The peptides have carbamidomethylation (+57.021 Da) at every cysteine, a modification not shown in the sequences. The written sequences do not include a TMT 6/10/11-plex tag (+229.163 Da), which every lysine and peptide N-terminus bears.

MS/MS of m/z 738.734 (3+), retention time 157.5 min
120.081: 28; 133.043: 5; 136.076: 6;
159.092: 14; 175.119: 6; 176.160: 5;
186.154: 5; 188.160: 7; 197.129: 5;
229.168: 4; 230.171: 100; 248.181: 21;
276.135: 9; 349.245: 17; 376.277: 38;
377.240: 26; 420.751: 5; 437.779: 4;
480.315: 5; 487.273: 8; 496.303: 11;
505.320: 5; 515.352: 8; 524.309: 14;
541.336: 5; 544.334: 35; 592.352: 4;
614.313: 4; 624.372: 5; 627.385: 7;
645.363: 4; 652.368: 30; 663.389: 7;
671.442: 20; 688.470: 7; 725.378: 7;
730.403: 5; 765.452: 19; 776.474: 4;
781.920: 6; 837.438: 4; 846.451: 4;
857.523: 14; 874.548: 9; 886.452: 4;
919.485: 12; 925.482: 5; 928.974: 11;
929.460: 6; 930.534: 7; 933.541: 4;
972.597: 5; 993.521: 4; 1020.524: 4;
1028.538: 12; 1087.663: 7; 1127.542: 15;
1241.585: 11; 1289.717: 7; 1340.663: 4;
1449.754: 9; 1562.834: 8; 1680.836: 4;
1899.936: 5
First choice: FFQLCSDNVWGVRK
Confidence in the match: confident, 99%
PTMs: only the fixed ones
Formula: C96[13C]8H158N24[15N]2O25S
Monoisotopic mass: 2213.1821 Da
Species: Homo sapiens
Precursor neutral mass: 2213.180 Da
Residues the ladder does not order: S6-D7, G11-R13
Peak assignments:
120.081: 28 <immonium F>; 133.043: 5 <immonium C(cam)>; 136.076: 6 <n/a>;
159.092: 14 <immonium W>; 175.119: 6 <n/a>; 176.160: 5 <n/a>;
186.154: 5 <n/a>; 188.160: 7 <n/a>; 197.129: 5 <n/a>;
229.168: 4 <n/a>; 230.171: 100 <whole tag>; 248.181: 21 <n/a>;
276.135: 9 <FQ internal>; 349.245: 17 <a1>; 376.277: 38 <y1>;
377.240: 26 <b1>; 420.751: 5 <n/a>; 437.779: 4 <y5^2>;
480.315: 5 <n/a>; 487.273: 8 <n/a>; 496.303: 11 <n/a>;
505.320: 5 <n/a>; 515.352: 8 <y2-NH3>; 524.309: 14 <b2>;
541.336: 5 <n/a>; 544.334: 35 <y7^2>; 592.352: 4 <n/a>;
614.313: 4 <n/a>; 624.372: 5 <a3>; 627.385: 7 <n/a>;
645.363: 4 <y9^2>; 652.368: 30 <b3>; 663.389: 7 <n/a>;
671.442: 20 <y4-NH3>; 688.470: 7 <y4>; 725.378: 7 <y10^2>;
730.403: 5 <n/a>; 765.452: 19 <b4>; 776.474: 4 <n/a>;
781.920: 6 <y11^2>; 837.438: 4 <y12-NH3^2>; 846.451: 4 <n/a>;
857.523: 14 <y5-NH3>; 874.548: 9 <y5>; 886.452: 4 <n/a>;
919.485: 12 <y13^2>; 925.482: 5 <b5>; 928.974: 11 <n/a>;
929.460: 6 <n/a>; 930.534: 7 <n/a>; 933.541: 4 <n/a>;
972.597: 5 <n/a>; 993.521: 4 <n/a>; 1020.524: 4 <n/a>;
1028.538: 12 <n/a>; 1087.663: 7 <y7>; 1127.542: 15 <b7>;
1241.585: 11 <b8>; 1289.717: 7 <y9>; 1340.663: 4 <b9>;
1449.754: 9 <y10>; 1562.834: 8 <y11>; 1680.836: 4 <n/a>;
1899.936: 5 <n/a>

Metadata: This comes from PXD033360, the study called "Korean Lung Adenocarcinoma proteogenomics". This one is from Homo sapiens. Conditions of this sample: material: lung tissue; clinical group: never-smoker lung adenocarcinoma without EGFR or ALK alteration; extract: tryptic peptides, high-pH reversed-phase fraction, global proteome; fraction: 5. Cleavage enzyme: trypsin. Instrument used: Q Exactive. Fragmentation used: HCD.